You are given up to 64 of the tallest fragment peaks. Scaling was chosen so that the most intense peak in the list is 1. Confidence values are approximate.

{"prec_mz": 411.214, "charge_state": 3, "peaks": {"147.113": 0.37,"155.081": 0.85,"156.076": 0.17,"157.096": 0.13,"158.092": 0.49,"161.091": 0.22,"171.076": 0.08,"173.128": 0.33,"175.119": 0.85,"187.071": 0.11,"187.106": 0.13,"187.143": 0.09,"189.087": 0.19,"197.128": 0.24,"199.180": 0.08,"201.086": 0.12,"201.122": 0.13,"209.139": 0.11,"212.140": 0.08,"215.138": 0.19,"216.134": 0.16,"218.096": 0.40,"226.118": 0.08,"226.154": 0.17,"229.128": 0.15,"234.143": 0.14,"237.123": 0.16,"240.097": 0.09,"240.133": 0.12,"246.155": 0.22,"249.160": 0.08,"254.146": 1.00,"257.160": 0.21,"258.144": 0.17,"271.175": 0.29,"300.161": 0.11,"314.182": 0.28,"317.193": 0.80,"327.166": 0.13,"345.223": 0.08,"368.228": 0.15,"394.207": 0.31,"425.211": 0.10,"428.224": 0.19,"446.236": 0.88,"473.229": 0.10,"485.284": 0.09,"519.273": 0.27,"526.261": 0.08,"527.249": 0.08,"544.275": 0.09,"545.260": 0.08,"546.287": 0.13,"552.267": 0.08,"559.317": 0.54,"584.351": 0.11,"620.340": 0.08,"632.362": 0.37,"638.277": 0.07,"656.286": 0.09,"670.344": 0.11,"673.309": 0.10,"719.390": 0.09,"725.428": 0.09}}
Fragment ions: {"175.119": "y1", "246.155": "y2", "317.193": "y3", "446.236": "y4", "559.317": "y5", "216.134": "b2", "473.229": "b4", "237.123": "b4++", "544.275": "b5", "673.309": "b6", "158.092": "y1-NH3", "229.128": "y2-NH3", "300.161": "y3-NH3", "428.224": "y4-H2O", "670.344": "y6-H2O", "327.166": "b3-H2O", "526.261": "b5-H2O", "527.249": "b5-NH3", "656.286": "b6-NH3"}
Possible peptides:
#1 SKEQAELEAAR	secure, 99%
Matched intensity: 38% | Protein match: Plectin (PLEC, Q15149) | Position in protein: 2098-2108 | Taxon: Homo sapiens | Residues whose order the peaks leave open: S1-K2, E3-Q4

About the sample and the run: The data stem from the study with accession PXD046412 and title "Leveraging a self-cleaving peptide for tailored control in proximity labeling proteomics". Organism(s): Homo sapiens. The sample: material: cells; extract: streptavidin pull-down of biotinylated proteins. The proteins underwent trypsin digestion. Mass spectrometer used: Q Exactive HF. Peaks come from MaxQuant's processed lists, in which most multiply charged fragments are given as 1+.